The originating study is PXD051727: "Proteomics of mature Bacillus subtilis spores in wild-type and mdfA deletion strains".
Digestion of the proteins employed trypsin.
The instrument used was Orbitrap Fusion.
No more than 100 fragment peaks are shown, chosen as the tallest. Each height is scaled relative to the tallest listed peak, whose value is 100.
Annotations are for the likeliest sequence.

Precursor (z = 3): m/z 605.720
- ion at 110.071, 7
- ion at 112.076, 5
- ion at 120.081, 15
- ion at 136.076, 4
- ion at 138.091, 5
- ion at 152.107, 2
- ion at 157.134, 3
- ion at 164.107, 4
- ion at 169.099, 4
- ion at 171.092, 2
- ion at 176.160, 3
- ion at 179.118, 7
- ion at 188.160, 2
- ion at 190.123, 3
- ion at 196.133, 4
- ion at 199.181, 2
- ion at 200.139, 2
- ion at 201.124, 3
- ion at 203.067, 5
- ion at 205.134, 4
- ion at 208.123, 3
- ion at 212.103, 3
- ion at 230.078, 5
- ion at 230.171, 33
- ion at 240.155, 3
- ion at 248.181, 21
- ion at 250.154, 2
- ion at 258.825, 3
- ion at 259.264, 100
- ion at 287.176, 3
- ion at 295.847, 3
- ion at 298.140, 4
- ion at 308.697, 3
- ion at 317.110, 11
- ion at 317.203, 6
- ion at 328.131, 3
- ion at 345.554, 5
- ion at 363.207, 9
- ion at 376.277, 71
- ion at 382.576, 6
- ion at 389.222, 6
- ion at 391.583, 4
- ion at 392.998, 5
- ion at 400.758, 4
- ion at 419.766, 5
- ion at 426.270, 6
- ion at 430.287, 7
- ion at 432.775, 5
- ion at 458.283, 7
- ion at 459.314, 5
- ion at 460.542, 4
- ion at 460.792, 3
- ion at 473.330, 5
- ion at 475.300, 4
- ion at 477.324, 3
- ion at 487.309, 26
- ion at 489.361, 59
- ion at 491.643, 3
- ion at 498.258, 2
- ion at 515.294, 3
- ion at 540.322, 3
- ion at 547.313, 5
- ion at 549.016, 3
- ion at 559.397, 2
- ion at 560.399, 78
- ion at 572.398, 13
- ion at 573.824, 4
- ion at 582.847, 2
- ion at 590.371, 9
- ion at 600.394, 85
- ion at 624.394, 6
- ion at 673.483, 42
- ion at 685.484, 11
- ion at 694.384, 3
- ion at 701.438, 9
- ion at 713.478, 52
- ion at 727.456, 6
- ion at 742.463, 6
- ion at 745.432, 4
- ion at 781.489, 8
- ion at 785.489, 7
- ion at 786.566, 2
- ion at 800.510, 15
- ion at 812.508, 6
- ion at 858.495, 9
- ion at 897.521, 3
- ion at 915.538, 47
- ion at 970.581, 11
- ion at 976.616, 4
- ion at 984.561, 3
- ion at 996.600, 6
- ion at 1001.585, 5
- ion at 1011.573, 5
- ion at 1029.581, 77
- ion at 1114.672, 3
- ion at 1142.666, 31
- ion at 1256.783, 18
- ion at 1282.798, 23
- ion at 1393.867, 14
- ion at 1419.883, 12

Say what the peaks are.
201.12 = IS internal; 203.07 = SD internal; 230.08 = DN internal; 230.17 = whole tag; 317.11 = SDN internal; 317.20 = b1; 376.28 = y1; 430.29 = b2; 459.31 = a3; 487.31 = b3; 489.36 = y2; 560.40 = y3; 572.40 = a4; 600.39 = b4; 673.48 = y4; 685.48 = a5; 713.48 = b5; 786.57 = y5; 800.51 = b6; 897.52 = b7-H2O; 915.54 = b7; 1001.59 = a8; 1011.57 = b8-H2O; 1029.58 = b8; 1114.67 = a9; 1142.67 = b9

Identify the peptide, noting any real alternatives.
(tmt)-SIGLISDNLLALK(tmt) (very high, 99%)

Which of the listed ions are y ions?
y1, y2, y3, y4 and y5.

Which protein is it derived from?
Uncharacterized FAD-linked oxidoreductase YvdP (yvdP, O06997), residues 145 to 157.

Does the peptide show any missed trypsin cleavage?
No.

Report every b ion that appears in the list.
b1, b2, b3, b4, b5, b6, b7, b8 and b9.